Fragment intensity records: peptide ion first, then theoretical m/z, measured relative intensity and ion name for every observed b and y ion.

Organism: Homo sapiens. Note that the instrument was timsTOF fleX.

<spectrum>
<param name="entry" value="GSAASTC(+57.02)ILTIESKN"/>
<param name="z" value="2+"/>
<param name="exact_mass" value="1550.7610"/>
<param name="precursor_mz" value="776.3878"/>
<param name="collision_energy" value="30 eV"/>
<mass_to_charge>261.156 287.135 348.188 374.167 475.215 477.230 590.314 691.362 748.329 804.446 861.413 962.461 1075.545 1077.561 1178.609 1204.588 1265.641 1291.620 1336.678</mass_to_charge>
<ab>0.48 0.50 0.53 0.38 0.27 0.58 0.32 1.00 0.61 0.49 0.52 0.50 0.35 0.23 0.07 0.19 0.33 0.42 0.71</ab>
<annotation>"y2" "b4" "y3" "b5" "b6" "y4" "y5" "y6" "b8" "y7" "b9" "b10" "b11" "y9" "y10" "b12" "y11" "b13" "y12"</annotation>
</spectrum>

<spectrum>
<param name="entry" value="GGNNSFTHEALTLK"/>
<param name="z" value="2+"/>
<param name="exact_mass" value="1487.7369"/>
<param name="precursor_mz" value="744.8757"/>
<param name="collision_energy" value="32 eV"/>
<mass_to_charge>361.245 545.366 577.237 674.408 811.467 912.515 1015.423 1059.583 1128.507 1229.555</mass_to_charge>
<ab>1.00 0.85 0.32 0.69 0.68 0.49 0.87 0.19 0.53 0.31</ab>
<annotation>"y3" "y5" "b6" "y6" "y7" "y8" "b10" "y9" "b11" "b12"</annotation>
</spectrum>

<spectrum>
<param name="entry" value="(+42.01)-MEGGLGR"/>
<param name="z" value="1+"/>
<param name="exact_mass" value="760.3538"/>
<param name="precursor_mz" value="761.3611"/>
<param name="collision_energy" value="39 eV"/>
<mass_to_charge>345.224 360.122 417.144 459.267 588.310</mass_to_charge>
<ab>0.82 1.00 0.85 0.65 0.88</ab>
<annotation>"y3" "b3" "b4" "y5" "y6"</annotation>
</spectrum>

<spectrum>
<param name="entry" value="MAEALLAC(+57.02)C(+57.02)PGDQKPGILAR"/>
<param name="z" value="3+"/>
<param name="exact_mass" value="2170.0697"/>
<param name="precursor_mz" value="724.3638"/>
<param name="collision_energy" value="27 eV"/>
<mass_to_charge>403.165 516.249 626.398 629.333 656.346 700.370 736.361 771.879 828.421 884.964 920.482 985.003 1020.431</mass_to_charge>
<ab>0.88 0.51 0.36 0.29 0.50 0.36 0.44 0.81 0.55 0.54 1.00 0.76 0.39</ab>
<annotation>"b4" "b5" "y6" "b6" "y12++" "b7" "y13++" "y14++" "y15++" "y16++" "y17++" "y18++" "b9"</annotation>
</spectrum>

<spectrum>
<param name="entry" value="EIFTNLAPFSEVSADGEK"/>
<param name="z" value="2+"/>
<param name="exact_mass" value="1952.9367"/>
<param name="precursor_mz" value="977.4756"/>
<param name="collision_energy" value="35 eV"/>
<mass_to_charge>448.204 605.293 606.273 705.341 718.377 789.414 921.416 1165.537 1236.574 1348.678 1349.658 1564.749</mass_to_charge>
<ab>0.10 0.39 1.00 0.54 0.78 0.23 0.54 0.50 0.33 0.32 0.27 0.70</ab>
<annotation>"y4" "b5" "y6" "y7" "b6" "b7" "y9" "y11" "y12" "b12" "y13" "y15"</annotation>
</spectrum>

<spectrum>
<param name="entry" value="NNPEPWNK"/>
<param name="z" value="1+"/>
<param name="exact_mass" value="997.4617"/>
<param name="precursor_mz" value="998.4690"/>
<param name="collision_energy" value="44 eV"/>
<mass_to_charge>261.156 544.288 552.241 673.330 770.383 852.363</mass_to_charge>
<ab>0.90 0.71 0.73 0.41 1.00 0.57</ab>
<annotation>"y2" "y4" "b5" "y5" "y6" "b7"</annotation>
</spectrum>

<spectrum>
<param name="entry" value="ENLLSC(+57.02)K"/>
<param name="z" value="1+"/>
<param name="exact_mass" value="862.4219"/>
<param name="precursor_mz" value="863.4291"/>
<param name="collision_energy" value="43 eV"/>
<mass_to_charge>357.177 394.175 507.260 557.293 620.344</mass_to_charge>
<ab>1.00 0.93 0.86 1.00 0.75</ab>
<annotation>"b3" "y3" "y4" "b5" "y5"</annotation>
</spectrum>

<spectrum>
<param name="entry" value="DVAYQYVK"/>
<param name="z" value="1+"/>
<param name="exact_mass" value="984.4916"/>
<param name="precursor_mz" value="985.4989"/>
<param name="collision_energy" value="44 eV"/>
<mass_to_charge>286.140 537.303 577.262 700.366 740.325 839.393 870.472</mass_to_charge>
<ab>0.87 0.50 1.00 0.68 0.79 0.64 0.54</ab>
<annotation>"b3" "y4" "b5" "y5" "b6" "b7" "y7"</annotation>
</spectrum>

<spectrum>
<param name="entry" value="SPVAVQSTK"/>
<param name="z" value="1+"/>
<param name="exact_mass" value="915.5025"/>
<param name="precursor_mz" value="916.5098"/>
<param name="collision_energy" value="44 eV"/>
<mass_to_charge>335.193 355.198 454.266 463.251 562.320 582.325 633.357 669.357 732.425 770.404</mass_to_charge>
<ab>0.75 0.85 0.56 0.41 0.69 0.60 0.41 0.71 1.00 0.77</ab>
<annotation>"y3" "b4" "b5" "y4" "y5" "b6" "y6" "b7" "y7" "b8"</annotation>
</spectrum>

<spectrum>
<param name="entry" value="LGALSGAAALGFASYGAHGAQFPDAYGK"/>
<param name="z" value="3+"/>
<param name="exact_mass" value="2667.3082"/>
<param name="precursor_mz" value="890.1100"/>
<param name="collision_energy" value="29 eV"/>
<mass_to_charge>355.234 438.235 784.860 893.913 922.424 1014.484 1050.003 1085.521 1100.610</mass_to_charge>
<ab>0.60 0.61 0.86 0.89 0.90 0.82 0.76 0.63 1.00</ab>
<annotation>"b4" "y4" "y15++" "y17++" "y18++" "y20++" "y21++" "y22++" "b13"</annotation>
</spectrum>

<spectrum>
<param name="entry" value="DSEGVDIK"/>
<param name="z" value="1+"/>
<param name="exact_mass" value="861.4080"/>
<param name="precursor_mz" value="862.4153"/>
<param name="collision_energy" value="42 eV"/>
<mass_to_charge>260.197 332.109 375.224 389.130 488.199 531.314 603.226 716.310 747.388</mass_to_charge>
<ab>1.00 0.45 0.65 0.69 0.66 0.56 0.67 0.46 0.25</ab>
<annotation>"y2" "b3" "y3" "b4" "b5" "y5" "b6" "b7" "y7"</annotation>
</spectrum>